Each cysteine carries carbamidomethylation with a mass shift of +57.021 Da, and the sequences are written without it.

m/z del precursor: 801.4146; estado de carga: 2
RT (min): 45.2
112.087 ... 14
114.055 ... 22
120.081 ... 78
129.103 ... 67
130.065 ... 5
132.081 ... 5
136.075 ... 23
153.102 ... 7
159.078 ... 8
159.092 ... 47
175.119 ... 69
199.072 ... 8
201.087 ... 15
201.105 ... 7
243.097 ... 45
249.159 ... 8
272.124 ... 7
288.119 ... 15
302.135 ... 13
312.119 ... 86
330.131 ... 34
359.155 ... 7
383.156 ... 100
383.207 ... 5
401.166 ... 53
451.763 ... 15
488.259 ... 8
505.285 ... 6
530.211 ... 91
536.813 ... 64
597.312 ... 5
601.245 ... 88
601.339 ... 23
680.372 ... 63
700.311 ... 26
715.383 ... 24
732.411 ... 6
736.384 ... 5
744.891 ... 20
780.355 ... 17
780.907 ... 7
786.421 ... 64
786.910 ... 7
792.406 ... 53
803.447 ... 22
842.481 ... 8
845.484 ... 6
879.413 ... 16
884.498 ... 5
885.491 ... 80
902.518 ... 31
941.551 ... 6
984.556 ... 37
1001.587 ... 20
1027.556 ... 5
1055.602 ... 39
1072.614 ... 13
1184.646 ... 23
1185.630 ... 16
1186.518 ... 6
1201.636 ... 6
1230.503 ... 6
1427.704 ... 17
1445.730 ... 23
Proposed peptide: [Acetyl]-AESAEAVVANLSSRR (0.99)
Modified residues: acetylation on the N-terminus; Bonds covered: 11 of 14; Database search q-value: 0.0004; Protein match: Cytolysin RTX-A-like (LOC106607311, A0A1S3S5L1); Measured neutral mass: 1600.815 Da; Residues the ladder does not order: N10-L11, S12-R14
Fragment annotation:
- Imm-R-17, 112.087
- b1, 114.055
- int(SA), 159.078
- y1, 175.119
- int(AE), 201.087
- b2, 243.097
- int(AEA), 272.124
- int(ESA), 288.119
- a3, 302.135
- b3-18, 312.119
- b3, 330.131
- int(SAEA), 359.155
- b4-18, 383.156
- b4, 401.166
- y8^2, 451.763
- y4-17, 488.259
- y4, 505.285
- b5, 530.211
- y10^2, 536.813
- b6, 601.245
- y11^2, 601.339
- y13^2, 680.372
- b7, 700.311
- y6-17, 715.383
- y6, 732.411
- y14-17^2, 736.384
- y14^2, 744.891
- y7-17, 786.421
- precursor-18^2, 792.406
- y7, 803.447
- y8-18, 884.498
- y8-17, 885.491
- y8, 902.518
- y9-17, 984.556
- y9, 1001.587
- y10-17, 1055.602
- y10, 1072.614
- y11-17, 1184.646
- b14, 1427.704

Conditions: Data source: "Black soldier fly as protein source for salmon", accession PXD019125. The sample was taken from Salmo salar. Sample details: material: skin mucus; time: 7 weeks of feeding. Peptides were produced with trypsin as the protease. MS/MS on Q Exactive, fragmentation by HCD.